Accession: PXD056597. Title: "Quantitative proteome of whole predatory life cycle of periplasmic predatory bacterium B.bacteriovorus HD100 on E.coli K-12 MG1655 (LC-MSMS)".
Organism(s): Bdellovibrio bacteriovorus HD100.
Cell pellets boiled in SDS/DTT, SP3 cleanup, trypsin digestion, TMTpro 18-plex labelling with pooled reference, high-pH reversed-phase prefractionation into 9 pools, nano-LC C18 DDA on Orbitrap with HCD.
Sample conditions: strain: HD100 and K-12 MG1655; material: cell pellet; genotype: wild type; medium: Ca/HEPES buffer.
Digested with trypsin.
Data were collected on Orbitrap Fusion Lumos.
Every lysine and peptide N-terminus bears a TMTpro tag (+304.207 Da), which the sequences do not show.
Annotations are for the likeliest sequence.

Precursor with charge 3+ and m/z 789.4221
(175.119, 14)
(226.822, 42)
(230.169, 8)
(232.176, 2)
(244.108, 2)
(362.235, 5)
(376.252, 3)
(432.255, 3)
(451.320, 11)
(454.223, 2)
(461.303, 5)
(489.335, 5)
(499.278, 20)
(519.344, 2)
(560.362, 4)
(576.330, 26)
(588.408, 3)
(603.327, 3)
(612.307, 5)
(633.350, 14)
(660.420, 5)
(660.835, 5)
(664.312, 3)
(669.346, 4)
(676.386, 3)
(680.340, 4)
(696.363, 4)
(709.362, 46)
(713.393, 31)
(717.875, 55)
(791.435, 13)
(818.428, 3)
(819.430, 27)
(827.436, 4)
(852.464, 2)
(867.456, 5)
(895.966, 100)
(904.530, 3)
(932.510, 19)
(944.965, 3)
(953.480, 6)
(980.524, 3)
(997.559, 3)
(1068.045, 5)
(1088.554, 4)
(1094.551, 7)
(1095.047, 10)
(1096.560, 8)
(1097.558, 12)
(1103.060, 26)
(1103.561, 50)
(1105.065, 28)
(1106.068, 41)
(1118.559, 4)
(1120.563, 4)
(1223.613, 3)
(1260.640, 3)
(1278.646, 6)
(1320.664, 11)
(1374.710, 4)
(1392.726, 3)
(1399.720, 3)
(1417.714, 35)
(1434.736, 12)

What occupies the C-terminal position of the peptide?
Arginine, symbol R.

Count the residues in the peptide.
A total of 19 residues.

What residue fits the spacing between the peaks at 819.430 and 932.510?
gap=113.080; residue=leucine or isoleucine (L/I); residue mass=113.084

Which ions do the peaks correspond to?
175.119 [y1]; 432.255 [y4]; 713.393 [y7]; 997.559 [y9]; 499.278 [y9 2+]; 669.346 [y12 2+]; 1434.736 [y13]; 717.875 [y13 2+]; 867.456 [y15 2+]; 895.966 [y16 2+]; 953.480 [y17 2+]; 362.235 [b1]; 461.303 [b2]; 576.330 [b3]; 633.350 [b4]; 819.430 [b5]; 932.510 [b6]; 827.436 [b12 2+]; 696.363 [y7-NH3]; 852.464 [y8-NH3]; 980.524 [y9-NH3]; 1223.613 [y11-NH3]; 612.307 [y11-NH3 2+]; 1320.664 [y12-NH3]; 660.835 [y12-NH3 2+]; 1417.714 [y13-NH3]; 709.362 [y13-NH3 2+]; 944.965 [y17-NH3 2+]; 818.428 [b12-H2O 2+]; 791.435 [a5]; 244.108 [int. GW]

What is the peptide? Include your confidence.
GVDGWIPPNEQRPPSSGIR
Chance of being right: 99%